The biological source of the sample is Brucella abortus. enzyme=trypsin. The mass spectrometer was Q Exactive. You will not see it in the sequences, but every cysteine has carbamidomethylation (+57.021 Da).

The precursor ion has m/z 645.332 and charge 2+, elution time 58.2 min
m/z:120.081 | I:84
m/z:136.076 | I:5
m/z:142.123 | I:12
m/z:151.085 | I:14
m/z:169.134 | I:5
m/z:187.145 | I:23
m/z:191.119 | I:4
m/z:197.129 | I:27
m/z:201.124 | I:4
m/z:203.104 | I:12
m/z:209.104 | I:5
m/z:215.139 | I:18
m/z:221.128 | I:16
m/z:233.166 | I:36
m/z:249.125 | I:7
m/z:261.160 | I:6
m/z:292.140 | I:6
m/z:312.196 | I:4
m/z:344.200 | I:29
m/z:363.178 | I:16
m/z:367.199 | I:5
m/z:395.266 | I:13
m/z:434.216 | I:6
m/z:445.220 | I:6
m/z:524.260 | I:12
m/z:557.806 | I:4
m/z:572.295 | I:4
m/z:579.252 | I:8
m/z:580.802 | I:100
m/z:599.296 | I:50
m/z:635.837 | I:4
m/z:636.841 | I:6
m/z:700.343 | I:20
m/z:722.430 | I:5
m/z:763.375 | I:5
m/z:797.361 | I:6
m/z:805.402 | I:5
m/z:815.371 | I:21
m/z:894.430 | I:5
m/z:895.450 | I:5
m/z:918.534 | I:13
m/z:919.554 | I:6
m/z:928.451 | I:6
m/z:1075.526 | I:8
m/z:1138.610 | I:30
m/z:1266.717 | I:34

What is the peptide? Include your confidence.
ITFIDTPGHAAF (very strong, 99%)

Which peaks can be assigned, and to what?
immonium F at 120.081 | a2 at 187.145 | b2-H2O at 197.129 | HA internal at 209.104 | b2 at 215.139 | TF-CO internal at 221.128 | FI-CO internal at 233.166 | TF internal at 249.125 | FI internal at 261.160 | PGH internal at 292.140 | b3-H2O at 344.200 | PGHA internal at 363.178 | PGHAA internal at 434.216 | y4 at 445.220 | y6 at 599.296 | y7 at 700.343 | y8-H2O at 797.361 | y8 at 815.371 | y9 at 928.451 | y10 at 1075.526

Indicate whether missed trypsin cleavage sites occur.
No missed sites.